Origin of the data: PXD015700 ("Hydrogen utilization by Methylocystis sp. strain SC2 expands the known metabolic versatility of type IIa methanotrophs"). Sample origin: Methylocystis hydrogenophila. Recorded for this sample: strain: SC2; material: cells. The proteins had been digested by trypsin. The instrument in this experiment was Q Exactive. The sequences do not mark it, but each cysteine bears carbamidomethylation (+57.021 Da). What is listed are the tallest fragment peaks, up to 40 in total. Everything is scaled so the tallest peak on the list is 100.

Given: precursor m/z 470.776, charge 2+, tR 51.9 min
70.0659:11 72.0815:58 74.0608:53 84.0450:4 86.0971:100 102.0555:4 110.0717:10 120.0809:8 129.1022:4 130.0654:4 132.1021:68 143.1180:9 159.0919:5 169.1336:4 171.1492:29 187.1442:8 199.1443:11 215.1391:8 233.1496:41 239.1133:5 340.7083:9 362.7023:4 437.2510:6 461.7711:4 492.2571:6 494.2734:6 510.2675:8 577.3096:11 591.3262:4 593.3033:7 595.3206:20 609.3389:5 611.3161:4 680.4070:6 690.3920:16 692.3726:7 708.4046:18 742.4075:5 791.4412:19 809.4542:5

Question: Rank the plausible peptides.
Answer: VVTHGTLTL
Match probability: 0.99

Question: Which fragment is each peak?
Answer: 132.1021 (y_1 +L), 233.1496 (y_2 +T), 742.4075 (y_7), 199.1443 (b_2 +VV), 437.2510 (b_4 +TH), 494.2734 (b_5 +G), 595.3206 (b_6 +T), 708.4046 (b_7 +L), 809.4542 (b_8 +T), 215.1391 (y_2-H2O), 362.7023 (y_7-H2O++), 577.3096 (b_6-H2O), 690.3920 (b_7-H2O), 791.4412 (b_8-H2O), 171.1492 (a_2), 680.4070 (a_7), 461.7711 (parent-H2O++), 239.1133 (internal TH), 72.0815 (immonium V), 74.0608 (immonium T), 86.0971 (immonium L/I), 110.0717 (immonium H)

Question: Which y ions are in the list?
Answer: y1, y2 and y7.

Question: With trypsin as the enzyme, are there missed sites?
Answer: No missed sites.